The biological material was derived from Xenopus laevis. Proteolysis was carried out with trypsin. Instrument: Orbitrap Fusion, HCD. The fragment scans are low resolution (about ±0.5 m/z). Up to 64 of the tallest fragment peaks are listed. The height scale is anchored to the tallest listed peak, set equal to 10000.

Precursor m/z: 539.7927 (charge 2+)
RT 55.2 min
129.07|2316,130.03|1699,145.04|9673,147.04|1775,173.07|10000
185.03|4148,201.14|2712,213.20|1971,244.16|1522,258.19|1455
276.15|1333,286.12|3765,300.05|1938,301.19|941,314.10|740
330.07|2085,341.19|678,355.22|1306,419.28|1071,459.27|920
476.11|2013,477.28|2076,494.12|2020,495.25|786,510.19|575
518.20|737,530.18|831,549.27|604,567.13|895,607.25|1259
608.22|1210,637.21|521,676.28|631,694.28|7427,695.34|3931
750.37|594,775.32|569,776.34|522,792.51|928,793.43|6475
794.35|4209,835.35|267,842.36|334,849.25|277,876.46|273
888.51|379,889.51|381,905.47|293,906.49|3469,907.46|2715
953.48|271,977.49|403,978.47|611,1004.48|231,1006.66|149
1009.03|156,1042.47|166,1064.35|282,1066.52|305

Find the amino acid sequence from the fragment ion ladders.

A neutral mass of 1077.571 Da follows from the precursor at m/z 539.7927 with charge 2+.

y-ion series, C-terminus onward, starting at 19.018 (water plus a proton):
y1 147.04: +128.02 = K/Q
y2 276.15: +129.11 = E
y? 494.12: +217.97 = a mass that would fit A + F, or A + M(+15.99), or C + D, or M + S
y? 607.25: +113.13 = L/I
y? 694.28: +87.03 = S
y? 793.43: +99.15 = V
y? 906.49: +113.06 = L/I
y? 977.49: +71.00 = A
From the final y ion to the whole peptide (MH+): 101.09 = T

b ladder from the N-terminus, baseline proton = 1.007:
b2 173.07: +172.06 = a mass that would fit A + T, or D + G
b3 286.12: +113.05 = L/I

So far the sequence reads TALVSL{217.97}E(K/Q), with masses in place of the unread parts. L stands for leucine or isoleucine, which have the same mass.

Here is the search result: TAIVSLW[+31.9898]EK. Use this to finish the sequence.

Gap 217.97 -> W[+31.9898] (218.069)
Total: 1077.571 Da calculated, 1077.571 Da from the precursor.

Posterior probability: 0.90
Peak annotations:
147.04: y1
276.15: y2
494.12: y3
607.25: y4
694.28: y5
793.43: y6
906.49: y7
977.49: y8
173.07: b2
286.12: b3
129.07: y1-H2O
476.11: y3-H2O
676.28: y5-H2O
775.32: y6-H2O
888.51: y7-H2O
889.51: y7-NH3
145.04: a2
258.19: a3 or y2-H2O
495.25: y3 M+1
695.34: y5 M+1
794.35: y6 M+1